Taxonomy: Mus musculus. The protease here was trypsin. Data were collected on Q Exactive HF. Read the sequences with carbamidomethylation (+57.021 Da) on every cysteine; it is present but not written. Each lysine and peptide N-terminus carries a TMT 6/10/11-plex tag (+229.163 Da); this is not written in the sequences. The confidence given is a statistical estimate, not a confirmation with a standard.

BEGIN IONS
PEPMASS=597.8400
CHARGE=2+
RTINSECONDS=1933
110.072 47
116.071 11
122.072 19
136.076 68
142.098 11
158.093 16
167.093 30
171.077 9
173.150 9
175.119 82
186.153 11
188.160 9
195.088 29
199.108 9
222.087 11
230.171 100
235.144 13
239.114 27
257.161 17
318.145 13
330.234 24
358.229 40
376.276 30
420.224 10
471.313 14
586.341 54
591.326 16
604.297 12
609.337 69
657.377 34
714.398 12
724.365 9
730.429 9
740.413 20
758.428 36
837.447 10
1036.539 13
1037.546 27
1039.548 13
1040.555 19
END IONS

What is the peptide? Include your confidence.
{"QIDATYVR": "99%"}

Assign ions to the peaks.
  136.076 imm(Y)
  158.093 y1-NH3
  175.119 y1
  230.171 whole tag
  257.161 y2-NH3
  330.234 a1
  358.229 b1
  420.224 y3-NH3
  471.313 b2
  586.341 b3
  591.326 y5-H2O
  609.337 y5
  657.377 b4
  724.365 y6
  730.429 a5
  740.413 b5-H2O
  758.428 b5
  837.447 y7

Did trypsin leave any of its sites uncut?
None were missed.

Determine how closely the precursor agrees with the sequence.
The mass error is +3.9 ppm, as the calculated m/z is 597.8376.

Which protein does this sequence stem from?
Protein phosphatase 1 regulatory subunit 7 (Ppp1r7, Q3UM45), residues 353 to 360.

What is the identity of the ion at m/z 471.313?
The peak at m/z 471.313 comes from b2, that is, the first 2 residues (QI), charge 1+.